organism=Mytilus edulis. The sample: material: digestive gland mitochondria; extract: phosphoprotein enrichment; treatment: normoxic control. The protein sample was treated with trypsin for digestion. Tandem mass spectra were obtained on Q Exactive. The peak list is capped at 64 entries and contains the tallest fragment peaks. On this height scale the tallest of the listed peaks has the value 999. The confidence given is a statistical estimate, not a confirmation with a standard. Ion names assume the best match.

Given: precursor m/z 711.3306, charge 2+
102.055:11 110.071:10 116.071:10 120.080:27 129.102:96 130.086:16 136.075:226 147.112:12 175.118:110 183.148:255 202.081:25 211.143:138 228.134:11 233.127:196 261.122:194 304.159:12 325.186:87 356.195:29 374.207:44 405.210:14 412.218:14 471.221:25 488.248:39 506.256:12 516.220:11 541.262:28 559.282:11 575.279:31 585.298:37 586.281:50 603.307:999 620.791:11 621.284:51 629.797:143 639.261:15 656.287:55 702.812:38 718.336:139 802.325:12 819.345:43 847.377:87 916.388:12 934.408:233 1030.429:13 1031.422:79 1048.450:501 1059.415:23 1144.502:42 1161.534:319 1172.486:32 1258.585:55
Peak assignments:
175.118: y1 +R
304.159: y2 +E
405.210: y3 +T
506.256: y4 +T
603.307: y5 +P
718.336: y6 +D
847.377: y7 +E
934.408: y8 +S
1048.450: y9 +N
1161.534: y10 +L
1258.585: y11 +P
629.797: y11^2
261.122: b2 +YP
374.207: b3 +L
488.248: b4 +N
575.279: b5 +S
819.345: b7 +ED
585.298: y5-H2O
586.281: y5-NH3
1031.422: y9-NH3
516.220: y9-NH3^2
1144.502: y10-NH3
620.791: y11-H2O^2
621.284: y11-NH3^2
356.195: b3-H2O
471.221: b4-NH3
802.325: b7-NH3
233.127: a2
702.812: p-NH3^2
183.148: int PL-CO
202.081: int NS
211.143: int PL
228.134: int LN
325.186: int PLN
412.218: int PLNS
541.262: int PLNSE
656.287: int PLNSED
102.055: imm E
136.075: imm Y
Rank 1: YPLNSEDPTTER - high, 99%
Mods: none
Molecular formula: C60H92N16O24
Precursor error: -0.3 ppm
Intensity explained: 94%
Source protein: Tyrosine-protein phosphatase non-receptor type (MEDL_4107, A0A8S3PZ24)
Organism: Mytilus edulis